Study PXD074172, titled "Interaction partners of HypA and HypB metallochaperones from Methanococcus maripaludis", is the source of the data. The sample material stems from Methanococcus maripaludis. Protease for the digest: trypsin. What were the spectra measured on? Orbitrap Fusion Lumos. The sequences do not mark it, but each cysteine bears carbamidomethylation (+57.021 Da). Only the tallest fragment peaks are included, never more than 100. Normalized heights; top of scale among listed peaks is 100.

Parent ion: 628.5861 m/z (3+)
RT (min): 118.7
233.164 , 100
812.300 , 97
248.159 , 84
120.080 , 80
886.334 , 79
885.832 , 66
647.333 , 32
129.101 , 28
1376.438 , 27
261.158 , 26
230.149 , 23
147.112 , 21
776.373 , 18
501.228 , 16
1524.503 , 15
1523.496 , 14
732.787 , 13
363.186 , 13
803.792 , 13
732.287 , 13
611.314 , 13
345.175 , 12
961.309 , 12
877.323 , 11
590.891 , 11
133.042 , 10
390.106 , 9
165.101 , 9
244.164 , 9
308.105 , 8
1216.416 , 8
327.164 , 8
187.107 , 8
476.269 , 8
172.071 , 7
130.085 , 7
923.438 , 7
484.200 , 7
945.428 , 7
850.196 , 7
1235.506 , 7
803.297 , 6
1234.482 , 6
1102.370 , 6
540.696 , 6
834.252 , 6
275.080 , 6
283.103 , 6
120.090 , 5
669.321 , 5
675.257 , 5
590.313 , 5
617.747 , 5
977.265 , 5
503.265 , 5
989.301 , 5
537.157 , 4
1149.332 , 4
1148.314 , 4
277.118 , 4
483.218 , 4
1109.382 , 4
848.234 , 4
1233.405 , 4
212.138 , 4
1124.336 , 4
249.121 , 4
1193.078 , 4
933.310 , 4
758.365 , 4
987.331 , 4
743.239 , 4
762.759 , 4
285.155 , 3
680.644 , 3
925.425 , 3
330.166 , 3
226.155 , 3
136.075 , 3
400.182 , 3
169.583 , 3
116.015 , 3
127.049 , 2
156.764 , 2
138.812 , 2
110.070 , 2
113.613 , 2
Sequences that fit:
- IFCNDCEFEGNLDTK with a sodium ion in place of a proton (+21.982 Da) (unlocalised) (90%)
Organism: Methanococcus maripaludis
Fragment assignments: [(147.112, "y1"), (248.159, "y2"), (363.186, "y3"), (476.269, "y4"), (590.313, "y5"), (647.333, "y6"), (776.373, "y7"), (923.438, "y8"), (1234.482, "y10"), (617.747, "y10²⁺"), (675.257, "y11²⁺"), (732.287, "y12²⁺"), (812.300, "y13²⁺"), (885.832, "y14²⁺"), (590.891, "y14³⁺"), (261.158, "b2"), (961.309, "b7"), (129.101, "y1-H2O"), (130.085, "y1-NH3"), (230.149, "y2-H2O"), (345.175, "y3-H2O"), (758.365, "y7-H2O"), (803.297, "y13-H2O²⁺"), (803.792, "y13-NH3²⁺"), (877.323, "y14-NH3²⁺"), (233.164, "a2"), (933.310, "a7"), (172.071, "internal GN"), (249.121, "internal FE-CO"), (275.080, "internal CN"), (277.118, "internal FE"), (285.155, "internal GNL"), (308.105, "internal FC"), (330.166, "internal LDT"), (390.106, "internal CND"), (400.182, "internal GNLD"), (120.080, "imm. F"), (133.042, "imm. C(cam)"), (732.787, "y12²⁺ isotope"), (886.334, "y14²⁺ isotope")]